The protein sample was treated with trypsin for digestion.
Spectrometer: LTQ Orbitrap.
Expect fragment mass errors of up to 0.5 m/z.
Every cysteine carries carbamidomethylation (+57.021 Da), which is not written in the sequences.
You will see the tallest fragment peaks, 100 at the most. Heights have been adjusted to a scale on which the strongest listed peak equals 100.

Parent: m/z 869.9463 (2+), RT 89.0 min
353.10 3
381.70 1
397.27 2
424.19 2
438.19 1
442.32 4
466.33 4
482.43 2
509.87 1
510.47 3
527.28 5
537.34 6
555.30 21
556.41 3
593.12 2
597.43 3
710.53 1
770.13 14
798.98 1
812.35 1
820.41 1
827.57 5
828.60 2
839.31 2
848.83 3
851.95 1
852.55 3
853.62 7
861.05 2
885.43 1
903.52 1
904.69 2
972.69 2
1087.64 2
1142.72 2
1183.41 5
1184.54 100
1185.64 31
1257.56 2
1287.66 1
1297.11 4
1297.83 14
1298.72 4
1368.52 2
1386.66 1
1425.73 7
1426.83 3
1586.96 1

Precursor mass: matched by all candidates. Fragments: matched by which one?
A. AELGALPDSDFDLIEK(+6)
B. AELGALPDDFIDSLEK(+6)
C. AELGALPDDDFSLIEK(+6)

B, sequence AELGALPDDFIDSLEK(+6). b and y ion matches: 12 for A, 16 for B and 11 for C.

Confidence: 99%
Assignments: 482.43 [y4], 597.43 [y5], 1087.64 [y9], 1184.54 [y10], 1297.83 [y11], 1368.52 [y12], 1425.73 [y13], 770.13 [y14²⁺], 442.32 [b5], 555.30 [b6], 1257.56 [b12], 353.10 [b4-H2O], 424.19 [b5-H2O], 537.34 [b6-H2O], 527.28 [a6], 556.41 [b6 isotope], 1185.64 [y10 isotope], 1298.72 [y11 isotope], 1426.83 [y13 isotope]